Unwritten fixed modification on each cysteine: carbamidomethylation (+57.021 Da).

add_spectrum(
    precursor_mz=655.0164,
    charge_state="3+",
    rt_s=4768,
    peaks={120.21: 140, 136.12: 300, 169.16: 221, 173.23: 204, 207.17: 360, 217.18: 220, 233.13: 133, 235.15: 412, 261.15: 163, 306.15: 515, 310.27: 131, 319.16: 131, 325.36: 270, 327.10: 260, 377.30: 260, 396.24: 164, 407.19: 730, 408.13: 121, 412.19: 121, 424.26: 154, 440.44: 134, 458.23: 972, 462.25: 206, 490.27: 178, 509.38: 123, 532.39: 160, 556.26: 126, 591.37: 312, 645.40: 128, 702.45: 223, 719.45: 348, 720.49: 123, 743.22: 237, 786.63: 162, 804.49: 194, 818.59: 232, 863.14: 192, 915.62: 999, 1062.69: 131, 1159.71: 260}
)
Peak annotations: 310.27 = y2 +YK | 407.19 = y3 +P | 591.37 = y5 +AI | 719.45 = y6 +Q | 818.59 = y7 +V | 915.62 = y8 +P | 458.23 = y8++ | 1062.69 = y9 +F | 1159.71 = y10 +P | 235.15 = b2 +AY | 306.15 = b3 +A | 377.30 = b4 +A | 490.27 = b5 +I | 804.49 = b8 +ANE | 217.18 = b2-H2O | 207.17 = a2 | 120.21 = immonium F | 136.12 = immonium Y | 408.13 = y3 M+1 | 720.49 = y6 M+1
Leading candidate: AYAAIANEPFPVQAIPYK
Confidence: firm
Not ruled out: none
Modifications: none
Share of listed intensity explained: 66%
Bonds covered: 12 of 17
Neutral mass: 1962.027 Da
Residues whose order the peaks leave open: A1-Y2, A6-E8, A14-I15, Y17-K18

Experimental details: Sample from Methylorubrum extorquens PA1. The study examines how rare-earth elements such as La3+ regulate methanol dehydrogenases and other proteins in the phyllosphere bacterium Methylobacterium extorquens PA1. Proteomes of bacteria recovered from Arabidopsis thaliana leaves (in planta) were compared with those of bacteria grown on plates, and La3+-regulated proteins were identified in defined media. Sample conditions: strain: PA1; material: bacterial cells. Protein cleavage by trypsin. Measured on Orbitrap Fusion (HCD). Expect fragment mass errors of up to 0.5 m/z.